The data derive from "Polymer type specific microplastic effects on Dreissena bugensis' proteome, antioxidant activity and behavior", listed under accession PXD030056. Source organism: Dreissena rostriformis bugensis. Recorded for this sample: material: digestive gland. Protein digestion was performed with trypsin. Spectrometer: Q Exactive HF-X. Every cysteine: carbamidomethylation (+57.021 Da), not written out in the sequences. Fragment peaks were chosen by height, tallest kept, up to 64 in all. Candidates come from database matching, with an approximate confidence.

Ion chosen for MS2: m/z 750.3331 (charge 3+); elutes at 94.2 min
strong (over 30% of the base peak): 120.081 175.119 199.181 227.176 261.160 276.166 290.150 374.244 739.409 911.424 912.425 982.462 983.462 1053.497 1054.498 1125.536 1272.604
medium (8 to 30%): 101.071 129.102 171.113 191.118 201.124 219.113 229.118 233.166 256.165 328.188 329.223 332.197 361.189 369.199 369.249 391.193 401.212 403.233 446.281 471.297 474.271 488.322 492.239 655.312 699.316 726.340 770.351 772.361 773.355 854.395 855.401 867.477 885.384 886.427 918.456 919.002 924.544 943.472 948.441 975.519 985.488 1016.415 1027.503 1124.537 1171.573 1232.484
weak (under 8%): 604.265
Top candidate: TPEEFLSNVSEMDASQDGHR
Confidence in the match: very likely, 90%
Chemical formula: C92H141N27O37S
Calculated mass: 2247.9702 Da
Intensity explained: 13%
Cleavages seen: 8 of 19
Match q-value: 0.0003
Observed mass: 2247.977 Da
Stretches of unproven order: T1-F5, L6-V9, S10-E11, S15-D17, G18-H19
Annotated peaks: {"101.071": "imm. Q", "120.081": "imm. F", "171.113": "a2", "175.119": "y1", "369.199": "y3", "604.265": "b5", "699.316": "y6", "770.351": "y7", "885.384": "y8", "1016.415": "y9", "1232.484": "y11"}